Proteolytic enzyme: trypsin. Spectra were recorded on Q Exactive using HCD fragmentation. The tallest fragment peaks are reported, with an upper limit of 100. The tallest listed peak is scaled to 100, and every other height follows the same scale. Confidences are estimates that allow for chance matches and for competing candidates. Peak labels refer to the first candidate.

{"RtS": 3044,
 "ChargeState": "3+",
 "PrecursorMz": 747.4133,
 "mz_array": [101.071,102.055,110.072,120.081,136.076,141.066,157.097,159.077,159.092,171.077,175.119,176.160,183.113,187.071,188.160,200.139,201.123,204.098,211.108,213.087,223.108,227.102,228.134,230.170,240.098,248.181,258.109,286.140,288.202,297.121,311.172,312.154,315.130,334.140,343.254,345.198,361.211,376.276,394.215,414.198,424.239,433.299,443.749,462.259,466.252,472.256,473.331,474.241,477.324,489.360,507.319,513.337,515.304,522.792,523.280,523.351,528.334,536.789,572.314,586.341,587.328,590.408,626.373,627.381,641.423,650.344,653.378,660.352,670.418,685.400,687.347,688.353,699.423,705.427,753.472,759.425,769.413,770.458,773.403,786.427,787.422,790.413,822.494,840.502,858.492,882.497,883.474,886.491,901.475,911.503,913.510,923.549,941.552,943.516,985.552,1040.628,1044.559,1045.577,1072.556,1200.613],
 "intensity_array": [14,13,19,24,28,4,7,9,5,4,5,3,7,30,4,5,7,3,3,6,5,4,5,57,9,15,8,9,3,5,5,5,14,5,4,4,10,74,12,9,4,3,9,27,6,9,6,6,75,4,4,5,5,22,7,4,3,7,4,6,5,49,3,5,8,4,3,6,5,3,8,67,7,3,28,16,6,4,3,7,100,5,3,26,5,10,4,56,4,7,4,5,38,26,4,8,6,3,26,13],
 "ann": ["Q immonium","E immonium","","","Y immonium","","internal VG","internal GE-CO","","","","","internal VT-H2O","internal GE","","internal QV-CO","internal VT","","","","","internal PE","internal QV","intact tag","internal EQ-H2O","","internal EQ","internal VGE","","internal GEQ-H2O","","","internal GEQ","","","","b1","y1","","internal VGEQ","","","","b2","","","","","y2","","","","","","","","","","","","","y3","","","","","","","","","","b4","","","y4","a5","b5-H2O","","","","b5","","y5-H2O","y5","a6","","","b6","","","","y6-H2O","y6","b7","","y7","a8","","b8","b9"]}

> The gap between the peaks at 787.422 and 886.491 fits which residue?
Here the gap is 99.069, a match for valine (V) with its residue mass of 99.068.

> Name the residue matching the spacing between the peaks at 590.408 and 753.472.
The difference is 163.064, which corresponds to tyrosine (Y), residue mass 163.063.

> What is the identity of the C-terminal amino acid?
Lysine [K].

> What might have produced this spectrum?
  [+229.1629]-MTPEVVGEQVTSYLTK[+229.1629] (99%)

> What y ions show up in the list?
y1, y2, y3, y4, y5, y6 and y7.

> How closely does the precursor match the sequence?
With a calculated m/z of 747.4131, the error comes to +0.2 ppm.

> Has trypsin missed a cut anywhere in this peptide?
None present.

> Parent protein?
Cytosolic non-specific dipeptidase (CNDP2, Q96KP4), residues 348 to 363.